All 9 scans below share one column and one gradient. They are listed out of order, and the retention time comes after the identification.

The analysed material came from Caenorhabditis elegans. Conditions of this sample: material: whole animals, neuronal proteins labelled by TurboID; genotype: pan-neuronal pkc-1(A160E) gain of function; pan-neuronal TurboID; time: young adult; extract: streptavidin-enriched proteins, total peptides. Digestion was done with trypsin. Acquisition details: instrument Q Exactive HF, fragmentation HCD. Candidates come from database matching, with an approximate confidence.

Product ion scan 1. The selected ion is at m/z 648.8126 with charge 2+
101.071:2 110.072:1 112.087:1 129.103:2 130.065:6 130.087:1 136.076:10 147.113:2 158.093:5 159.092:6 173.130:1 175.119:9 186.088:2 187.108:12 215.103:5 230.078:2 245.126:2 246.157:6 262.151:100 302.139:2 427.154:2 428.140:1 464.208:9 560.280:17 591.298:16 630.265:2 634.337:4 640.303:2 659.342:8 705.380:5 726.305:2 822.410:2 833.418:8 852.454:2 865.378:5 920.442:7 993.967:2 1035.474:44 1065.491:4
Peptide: DVSIRFDSDSR, 99%
Fragment matches: 262.151 y2 | 1035.474 b9 | 591.298 y10^2+ | 187.108 a2 | 175.119 y1 | 464.208 y4 | 833.418 b7 | 920.442 b8 | 865.378 y7-17 | 215.103 b2 | 158.093 y1-17 | 1065.491 y9-17 | 640.303 parent-17^2+ | 245.126 y2-17 | 726.305 y6 | 302.139 b3 | 112.087 imm R-17
Eluted at 77.5 min

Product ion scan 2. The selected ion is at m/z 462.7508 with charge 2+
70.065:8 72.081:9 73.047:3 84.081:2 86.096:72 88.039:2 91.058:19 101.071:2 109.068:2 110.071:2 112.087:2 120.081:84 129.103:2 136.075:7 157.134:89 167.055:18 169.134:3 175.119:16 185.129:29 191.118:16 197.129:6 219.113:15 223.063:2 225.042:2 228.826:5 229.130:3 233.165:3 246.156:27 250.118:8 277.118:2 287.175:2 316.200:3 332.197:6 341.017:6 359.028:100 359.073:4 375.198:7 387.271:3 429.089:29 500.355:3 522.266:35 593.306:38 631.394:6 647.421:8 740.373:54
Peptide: ALFAFEAR, 99%
Fragment matches: 157.134 a2 | 120.081 imm F | 86.096 imm L/I | 740.373 y6 | 593.306 y5 | 522.266 y4 | 185.129 b2 | 246.156 y2 | 191.118 int(FA-28) | 175.119 y1 | 219.113 int(FA) | 375.198 y3 | 332.197 b3 | 229.130 y2-17 | 112.087 imm R-17 | 277.118 int(FE)
Eluted at 103.2 min

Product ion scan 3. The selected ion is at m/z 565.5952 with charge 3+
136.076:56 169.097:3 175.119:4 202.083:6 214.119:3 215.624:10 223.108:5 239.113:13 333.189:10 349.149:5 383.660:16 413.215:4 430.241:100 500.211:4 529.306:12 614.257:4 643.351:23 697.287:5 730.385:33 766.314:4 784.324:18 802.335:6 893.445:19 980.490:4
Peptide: THSSSNTSYSNVPASR, 99%
Fragment matches: 430.241 y4 | 136.076 imm Y | 730.385 y7 | 643.351 y6 | 893.445 y8 | 784.324 b8-18 | 239.113 b2 | 529.306 y5 | 215.624 y4^2+ | 333.189 y3 | 202.083 int(SN) | 802.335 b8 | 349.149 b7-18^2+ | 697.287 b7-18 | 614.257 b6 | 175.119 y1 | 980.490 y9 | 413.215 y4-17 | 500.211 b5 | 169.097 int(PA) | 214.119 int(NV)
Eluted at 58.6 min

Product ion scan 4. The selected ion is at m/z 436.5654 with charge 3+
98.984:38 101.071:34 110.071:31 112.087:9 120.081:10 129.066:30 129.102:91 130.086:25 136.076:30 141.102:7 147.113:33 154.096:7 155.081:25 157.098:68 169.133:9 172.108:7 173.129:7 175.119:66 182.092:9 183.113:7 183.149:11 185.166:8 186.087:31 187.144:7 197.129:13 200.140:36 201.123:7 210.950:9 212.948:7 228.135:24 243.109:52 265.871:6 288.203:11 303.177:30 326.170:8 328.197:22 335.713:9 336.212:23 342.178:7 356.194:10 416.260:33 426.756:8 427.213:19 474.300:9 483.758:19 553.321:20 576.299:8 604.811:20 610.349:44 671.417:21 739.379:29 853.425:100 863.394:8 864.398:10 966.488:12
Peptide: VGANINEGHLQR, 99%
Fragment matches: 853.425 y7 | 129.102 a2 | 157.098 b2 | 175.119 y1 | 243.109 int(GAN) | 610.349 y5 | 200.140 a3 | 101.071 imm Q | 416.260 y3 | 110.071 imm H | 186.087 int(AN) | 129.066 int(GA) | 303.177 y2 | 739.379 y6 | 228.135 b3 | 604.811 y11^2+ | 553.321 y4 | 427.213 y7^2+ | 483.758 y8^2+ | 356.194 int(GANI) | 112.087 imm R-17 | 576.299 y10^2+ | 342.178 b4
Eluted at 63.7 min

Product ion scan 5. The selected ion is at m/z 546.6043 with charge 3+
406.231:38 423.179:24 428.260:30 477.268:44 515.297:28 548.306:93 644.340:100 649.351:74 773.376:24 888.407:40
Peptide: RVTASEEDTTAASTAK, 99%
Fragment matches: 644.340 b6 | 548.306 y6 | 649.351 y7 | 477.268 y5 | 888.407 b8 | 406.231 y4 | 428.260 b4 | 515.297 b5 | 773.376 b7
Eluted at 57.2 min

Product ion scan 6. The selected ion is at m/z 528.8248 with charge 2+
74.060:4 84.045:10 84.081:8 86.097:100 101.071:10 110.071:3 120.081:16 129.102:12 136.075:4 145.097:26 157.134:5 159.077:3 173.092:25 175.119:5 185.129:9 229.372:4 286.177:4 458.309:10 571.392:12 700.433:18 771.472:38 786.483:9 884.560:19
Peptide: TAIAELAVLR, 99%
Fragment matches: 86.097 imm L/I | 771.472 y7 | 145.097 a2 | 173.092 b2 | 884.560 y8 | 700.433 y6 | 571.392 y5 | 458.309 y4 | 84.045 imm E-18 | 185.129 int(AI) | 157.134 int(AI-28) | 175.119 y1 | 74.060 a1 | 286.177 b3
Eluted at 106.5 min

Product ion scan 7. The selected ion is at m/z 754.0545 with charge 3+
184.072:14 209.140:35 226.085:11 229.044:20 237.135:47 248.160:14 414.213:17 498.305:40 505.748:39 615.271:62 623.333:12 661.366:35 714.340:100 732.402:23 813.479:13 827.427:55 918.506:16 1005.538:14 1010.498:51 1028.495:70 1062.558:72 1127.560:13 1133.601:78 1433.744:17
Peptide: HVFAC[+57.0215]VLGSGVAGSSVAYHLTK, 99%
Fragment matches: 714.340 b6 | 1133.601 y11 | 1062.558 y10 | 1028.495 b10 | 615.271 b5 | 827.427 b7 | 1010.498 b10-18 | 237.135 b2 | 498.305 y4 | 505.748 b10-18^2+ | 661.366 y5 | 209.140 a2 | 732.402 y6 | 1433.744 y15 | 414.213 b7^2+ | 918.506 y8 | 248.160 y2 | 1005.538 y9 | 1127.560 b11
Eluted at 105.6 min

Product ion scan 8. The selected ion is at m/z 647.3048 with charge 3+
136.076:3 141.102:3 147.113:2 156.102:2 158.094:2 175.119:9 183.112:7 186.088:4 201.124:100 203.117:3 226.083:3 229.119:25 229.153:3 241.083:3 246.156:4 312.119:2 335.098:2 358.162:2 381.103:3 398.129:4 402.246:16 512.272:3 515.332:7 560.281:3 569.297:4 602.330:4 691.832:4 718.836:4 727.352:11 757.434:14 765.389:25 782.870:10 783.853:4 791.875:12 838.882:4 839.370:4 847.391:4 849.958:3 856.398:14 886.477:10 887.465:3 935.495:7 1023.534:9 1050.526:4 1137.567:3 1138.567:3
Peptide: DLEEANMNHENQLGGLR, 99%
Fragment matches: 201.124 a2 | 229.119 b2 | 402.246 y4 | 856.398 y15^2+ | 757.434 y7 | 791.875 y14^2+ | 727.352 y13^2+ | 782.870 y14-18^2+ | 886.477 y8 | 1023.534 y9 | 175.119 y1 | 515.332 y5 | 691.832 y12^2+ | 569.297 y10^2+ | 847.391 y15-18^2+ | 718.836 y13-17^2+ | 186.088 int(AN) | 1138.567 y10 13C | 560.281 y10-18^2+ | 1137.567 y10 | 512.272 y9^2+ | 158.094 y1-17 | 358.162 b3
Eluted at 84.5 min

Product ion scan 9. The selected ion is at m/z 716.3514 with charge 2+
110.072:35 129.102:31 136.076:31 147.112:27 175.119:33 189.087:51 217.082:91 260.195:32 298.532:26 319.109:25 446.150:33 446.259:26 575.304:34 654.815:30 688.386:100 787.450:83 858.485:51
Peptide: SENDQAVIEGEIK, 99%
Fragment matches: 688.386 y6 | 217.082 b2 | 787.450 y7 | 858.485 y8 | 189.087 a2 | 575.304 y5 | 446.150 b4 | 260.195 y2 | 129.102 y1-18 | 147.112 y1 | 446.259 y4
Eluted at 81.4 min